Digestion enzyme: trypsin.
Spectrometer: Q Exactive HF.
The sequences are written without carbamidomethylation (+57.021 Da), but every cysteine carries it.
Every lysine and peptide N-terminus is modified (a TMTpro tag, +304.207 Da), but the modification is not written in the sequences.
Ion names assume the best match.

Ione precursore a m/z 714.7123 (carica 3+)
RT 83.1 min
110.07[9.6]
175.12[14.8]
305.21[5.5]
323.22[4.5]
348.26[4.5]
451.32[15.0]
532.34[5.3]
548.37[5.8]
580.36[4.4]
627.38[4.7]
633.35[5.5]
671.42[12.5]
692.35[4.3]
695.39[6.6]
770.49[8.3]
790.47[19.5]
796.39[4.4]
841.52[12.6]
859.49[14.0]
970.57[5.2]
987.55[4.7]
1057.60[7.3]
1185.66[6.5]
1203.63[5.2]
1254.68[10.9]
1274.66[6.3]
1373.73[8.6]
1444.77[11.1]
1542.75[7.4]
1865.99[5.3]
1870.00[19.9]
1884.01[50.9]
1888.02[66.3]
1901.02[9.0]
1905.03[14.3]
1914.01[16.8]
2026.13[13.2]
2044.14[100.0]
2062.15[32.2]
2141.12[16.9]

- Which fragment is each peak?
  [(175.12, "y1"), (305.21, "whole tag"), (671.42, "y6"), (770.49, "y7"), (790.47, "b4"), (841.52, "y8"), (859.49, "b5-H3PO4"), (970.57, "y9"), (987.55, "b6-H3PO4"), (1057.60, "y10"), (1185.66, "y11"), (1203.63, "b8-H3PO4"), (1254.68, "y12-H3PO4"), (1274.66, "b9-H3PO4"), (1373.73, "b10-H3PO4"), (1444.77, "b11-H3PO4"), (1542.75, "b11")]

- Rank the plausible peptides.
  1) LRTDS(+79.97)QSEAVAIQAIR	very high, 99%

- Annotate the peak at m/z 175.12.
  m/z 175.12 is y1: the last residue (R), charge 1+.

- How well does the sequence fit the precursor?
  Using the theoretical m/z of 714.7128, one obtains an error of -0.7 ppm.

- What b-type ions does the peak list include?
  b4 and b11.

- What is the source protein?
  Arf-GAP with GTPase, ANK repeat and PH domain-containing protein 2 (Agap2, Q8CGU4), residues 917 to 932.